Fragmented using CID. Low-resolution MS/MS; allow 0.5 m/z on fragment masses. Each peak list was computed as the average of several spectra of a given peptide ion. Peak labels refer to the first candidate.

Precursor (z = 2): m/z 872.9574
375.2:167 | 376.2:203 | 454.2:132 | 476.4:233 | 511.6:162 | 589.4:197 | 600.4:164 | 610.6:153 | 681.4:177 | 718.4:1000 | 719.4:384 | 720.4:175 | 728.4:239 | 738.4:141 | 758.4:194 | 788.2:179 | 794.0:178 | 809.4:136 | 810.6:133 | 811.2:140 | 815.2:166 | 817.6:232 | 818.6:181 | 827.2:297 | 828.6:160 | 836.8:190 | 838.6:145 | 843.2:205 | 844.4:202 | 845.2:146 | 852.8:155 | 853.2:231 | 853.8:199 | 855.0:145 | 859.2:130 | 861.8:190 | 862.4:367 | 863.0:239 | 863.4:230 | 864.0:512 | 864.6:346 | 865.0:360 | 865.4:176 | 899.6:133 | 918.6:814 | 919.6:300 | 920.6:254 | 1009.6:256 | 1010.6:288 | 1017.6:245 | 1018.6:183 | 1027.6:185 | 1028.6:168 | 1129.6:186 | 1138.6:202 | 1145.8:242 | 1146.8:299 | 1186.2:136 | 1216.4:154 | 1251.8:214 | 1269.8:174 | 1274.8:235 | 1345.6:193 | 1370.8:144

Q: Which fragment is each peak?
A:
375.2 → y3 +AER
476.4 → y4 +T
589.4 → y5 +L
718.4 → y6 +E
817.6 → y7 +V
918.6 → y8 +T
1017.6 → y9 +V
1145.8 → y10 +Q
1274.8 → y11 +E
1345.6 → y12 +A
794.0 → y14++ +LQ
600.4 → b6
728.4 → b7 +Q
1027.6 → b10 +VTV
1269.8 → b12 +EL
1370.8 → b13 +T
454.2 → b5-NH3
1009.6 → b10-H2O
1010.6 → b10-NH3
1138.6 → b11-H2O
1251.8 → b12-H2O
864.0 → p-H2O++
719.4 → y6 13C
919.6 → y8 13C
1018.6 → y9 13C

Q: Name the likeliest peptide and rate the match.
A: ASLQAEQVTVELTAER, probability 0.99

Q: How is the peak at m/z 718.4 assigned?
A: m/z 718.4 is due to y6, that is, the last 6 residues (ELTAER), charge 1+.

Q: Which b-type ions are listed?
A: b6, b7, b10, b12 and b13.

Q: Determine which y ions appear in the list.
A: y3, y4, y5, y6, y7, y8, y9, y10, y11, y12 and y14.